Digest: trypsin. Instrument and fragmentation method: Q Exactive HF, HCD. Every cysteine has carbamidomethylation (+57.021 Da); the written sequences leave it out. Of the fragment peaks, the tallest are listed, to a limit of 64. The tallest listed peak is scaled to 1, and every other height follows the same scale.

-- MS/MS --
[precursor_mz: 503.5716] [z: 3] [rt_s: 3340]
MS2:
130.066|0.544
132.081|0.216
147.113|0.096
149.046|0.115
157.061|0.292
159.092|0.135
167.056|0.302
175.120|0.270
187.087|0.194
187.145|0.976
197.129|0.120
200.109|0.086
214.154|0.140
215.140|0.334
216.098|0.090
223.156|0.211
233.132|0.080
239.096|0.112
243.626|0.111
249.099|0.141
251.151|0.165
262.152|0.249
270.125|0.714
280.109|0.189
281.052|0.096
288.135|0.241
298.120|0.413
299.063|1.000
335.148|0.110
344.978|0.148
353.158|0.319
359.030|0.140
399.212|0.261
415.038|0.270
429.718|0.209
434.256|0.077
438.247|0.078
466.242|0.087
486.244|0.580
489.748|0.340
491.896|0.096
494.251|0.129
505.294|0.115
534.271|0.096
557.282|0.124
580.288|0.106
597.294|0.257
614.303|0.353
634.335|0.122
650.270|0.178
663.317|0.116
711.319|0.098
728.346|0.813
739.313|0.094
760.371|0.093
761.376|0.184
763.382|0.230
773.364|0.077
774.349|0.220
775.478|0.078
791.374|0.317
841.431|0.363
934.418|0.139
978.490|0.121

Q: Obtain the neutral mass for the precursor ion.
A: The expression (m/z − 1.00728) × 3 evaluates to 1507.693 Da.

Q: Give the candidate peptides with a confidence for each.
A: EWSQHINGASHSR, very high, 99%

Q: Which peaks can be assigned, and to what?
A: 175.120 [y(1)], 262.152 [y(2)], 399.212 [y(3)], 200.109 [y(3) 2+], 486.244 [y(4)], 243.626 [y(4) 2+], 557.282 [y(5)], 614.303 [y(6)], 728.346 [y(7)], 841.431 [y(8)], 978.490 [y(9)], 489.748 [y(9) 2+], 597.294 [y(11) 2+], 711.319 [y(7)-NH3], 298.120 [b(2)-H2O], 650.270 [b(5)-H2O], 934.418 [b(8)-H2O], 288.135 [a(2)], 216.098 [int GAS], 335.148 [int SQH-H2O], 353.158 [int SQH], 466.242 [int SQHI], 159.092 [W immonium]

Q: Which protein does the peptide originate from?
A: Matrin-3 (MATR3, P43243), residues 305 to 317.

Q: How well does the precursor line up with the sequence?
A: Error in ppm: +0.9 (calculated m/z 503.5712).